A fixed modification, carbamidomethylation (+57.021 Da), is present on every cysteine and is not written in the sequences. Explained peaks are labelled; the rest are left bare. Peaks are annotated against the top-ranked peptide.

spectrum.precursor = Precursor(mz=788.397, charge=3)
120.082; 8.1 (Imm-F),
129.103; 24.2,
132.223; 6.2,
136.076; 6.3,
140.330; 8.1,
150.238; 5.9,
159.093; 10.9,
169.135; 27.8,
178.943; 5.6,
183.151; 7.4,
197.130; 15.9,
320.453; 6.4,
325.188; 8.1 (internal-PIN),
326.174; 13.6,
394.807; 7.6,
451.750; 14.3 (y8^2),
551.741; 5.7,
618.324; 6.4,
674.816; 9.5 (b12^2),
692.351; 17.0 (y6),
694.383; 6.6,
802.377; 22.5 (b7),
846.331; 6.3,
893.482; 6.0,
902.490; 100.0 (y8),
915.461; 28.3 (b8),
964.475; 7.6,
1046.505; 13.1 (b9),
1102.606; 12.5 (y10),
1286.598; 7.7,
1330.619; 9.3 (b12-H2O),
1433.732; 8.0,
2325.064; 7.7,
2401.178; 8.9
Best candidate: NRSDISELMTNSLPINFANAR
Confidence: 0.90
Modifications: none; Elemental formula: C99H163N31O34S; Explained intensity: 53%; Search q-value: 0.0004

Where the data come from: Organism of origin: Trichoplusia ni. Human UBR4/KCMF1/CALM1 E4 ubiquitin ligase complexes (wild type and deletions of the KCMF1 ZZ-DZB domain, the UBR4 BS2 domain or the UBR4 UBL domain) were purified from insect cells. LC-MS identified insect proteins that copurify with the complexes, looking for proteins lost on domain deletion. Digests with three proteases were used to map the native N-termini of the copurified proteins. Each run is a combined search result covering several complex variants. Sample details: strain: High Five cells; material: purified recombinant human UBR4/KCMF1/CALM1 complex with copurified insect proteins; extract: HisTrap affinity and size-exclusion purification. The proteins had been digested by trypsin. Instrument and fragmentation method: Orbitrap Exploris 480, HCD.